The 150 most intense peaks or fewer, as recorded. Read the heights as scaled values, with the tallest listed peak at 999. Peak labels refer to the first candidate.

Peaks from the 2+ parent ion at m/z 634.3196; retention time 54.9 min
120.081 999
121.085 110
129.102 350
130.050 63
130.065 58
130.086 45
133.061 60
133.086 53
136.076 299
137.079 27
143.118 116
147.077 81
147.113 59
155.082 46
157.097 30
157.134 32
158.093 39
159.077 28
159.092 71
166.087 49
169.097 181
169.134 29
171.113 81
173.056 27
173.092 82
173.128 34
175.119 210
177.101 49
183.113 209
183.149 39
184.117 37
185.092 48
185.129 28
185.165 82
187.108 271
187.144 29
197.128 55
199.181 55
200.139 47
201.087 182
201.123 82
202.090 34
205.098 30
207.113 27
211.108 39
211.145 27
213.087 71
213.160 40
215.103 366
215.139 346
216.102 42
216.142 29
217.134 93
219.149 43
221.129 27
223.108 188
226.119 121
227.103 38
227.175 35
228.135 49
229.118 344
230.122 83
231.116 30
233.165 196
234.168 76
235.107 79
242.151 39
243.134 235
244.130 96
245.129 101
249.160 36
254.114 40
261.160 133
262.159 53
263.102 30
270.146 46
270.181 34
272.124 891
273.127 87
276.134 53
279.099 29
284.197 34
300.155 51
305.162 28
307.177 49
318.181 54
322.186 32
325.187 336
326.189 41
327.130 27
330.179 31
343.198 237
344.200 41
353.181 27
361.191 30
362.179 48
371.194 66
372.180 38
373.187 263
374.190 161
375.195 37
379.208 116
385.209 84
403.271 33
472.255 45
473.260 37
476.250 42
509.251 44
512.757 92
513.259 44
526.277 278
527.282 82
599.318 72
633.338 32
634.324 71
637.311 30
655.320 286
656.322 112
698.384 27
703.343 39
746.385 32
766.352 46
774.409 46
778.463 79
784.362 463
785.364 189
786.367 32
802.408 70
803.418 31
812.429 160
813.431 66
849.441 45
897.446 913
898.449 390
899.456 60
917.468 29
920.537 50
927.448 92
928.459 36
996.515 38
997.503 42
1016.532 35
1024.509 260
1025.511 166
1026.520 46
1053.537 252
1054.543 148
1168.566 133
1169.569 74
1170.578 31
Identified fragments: 175.119 y1, 322.186 y2, 379.208 y3, 526.277 y4, 655.320 y5, 784.362 y6, 897.446 y7, 996.515 y8, 1053.537 y9, 1168.566 y10, 215.103 b2, 272.124 b3, 371.194 b4, 158.093 y1-NH3, 305.162 y2-NH3, 362.179 y3-NH3, 509.251 y4-NH3, 637.311 y5-H2O, 766.352 y6-H2O, 254.114 b3-H2O, 353.181 b4-H2O, 187.108 a2, 244.130 a3, 343.198 a4, 634.324 prec 2+, 129.102 internal-GV-CO, 157.097 internal-GV, 173.056 internal-DG, 177.101 internal-FG-CO, 185.165 internal-VL-CO, 205.098 internal-FG, 213.160 internal-VL, 215.139 internal-LE-CO, 243.134 internal-LE, 270.181 internal-GVL, 372.180 internal-LEE, 385.209 internal-DGVL, 120.081 immonium F, 121.085 immonium F iso1, 216.142 internal-LE-CO iso1, 273.127 b3 iso1, 344.200 a4 iso1, 527.282 y4 iso1, 656.322 y5 iso1, 785.364 y6 iso1, 786.367 y6 iso2, 898.449 y7 iso1, 899.456 y7 iso2, 1054.543 y9 iso1, 1169.569 y10 iso1, 1170.578 y10 iso2
Top hit: VDGVLEEFGFR - confident
Mods: none
Formula: C58H86N14O18
Monoisotopic mass: 1266.6245 Da
Error: +0.2 ppm
Cleavages seen: 10 of 10
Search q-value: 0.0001
Source protein: Peroxisomal bifunctional enzyme (Ehhadh, Q9DBM2)
Position in protein: 500-510
Cleavage: one end was not made by the enzyme

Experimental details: Organism: Mus musculus. The sample: material: kidney mitochondrial membranes; genotype: Ndufs4 knockout (-/-); health: Leigh syndrome model; time: age 4-5 weeks. The enzyme used for digestion was trypsin. Measured on Q Exactive HF (HCD).